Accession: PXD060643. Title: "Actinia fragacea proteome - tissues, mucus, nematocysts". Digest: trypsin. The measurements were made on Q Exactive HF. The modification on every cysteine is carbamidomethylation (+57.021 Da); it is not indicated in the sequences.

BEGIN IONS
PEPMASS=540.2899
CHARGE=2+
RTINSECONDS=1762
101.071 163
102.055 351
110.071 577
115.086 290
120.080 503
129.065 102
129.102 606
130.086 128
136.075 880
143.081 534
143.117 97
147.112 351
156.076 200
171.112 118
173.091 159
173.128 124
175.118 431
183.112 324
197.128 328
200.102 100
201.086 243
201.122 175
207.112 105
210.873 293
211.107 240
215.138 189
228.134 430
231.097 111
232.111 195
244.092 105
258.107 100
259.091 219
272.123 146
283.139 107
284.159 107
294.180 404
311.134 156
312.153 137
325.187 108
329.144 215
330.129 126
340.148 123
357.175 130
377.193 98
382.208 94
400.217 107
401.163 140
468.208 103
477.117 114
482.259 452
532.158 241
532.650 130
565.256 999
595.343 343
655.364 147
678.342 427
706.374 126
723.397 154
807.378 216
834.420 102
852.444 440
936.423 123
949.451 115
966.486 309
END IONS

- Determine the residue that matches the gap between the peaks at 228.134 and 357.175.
  A gap of 129.041 fits glutamate (E), residue mass 129.043.

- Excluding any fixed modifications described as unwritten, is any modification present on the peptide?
  No.

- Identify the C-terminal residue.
  Lysine, K.

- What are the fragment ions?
  101.071,Imm-Q
102.055,Imm-E
120.080,Imm-F
129.102,y1-H2O
130.086,y1-NH3
147.112,y1
211.107,b2-NH3
228.134,b2
294.180,y2
340.148,b3-NH3
357.175,b3
468.208,b4-NH3
482.259,y4
595.343,y5
706.374,y6-NH3
723.397,y6
852.444,y7
949.451,y8-NH3
966.486,y8

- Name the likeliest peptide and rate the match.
  1. LNEQISTFK, probability 99%

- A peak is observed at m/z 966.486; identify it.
  The ion y8 accounts for m/z 966.486: the last 8 residues (NEQISTFK), charge 1+.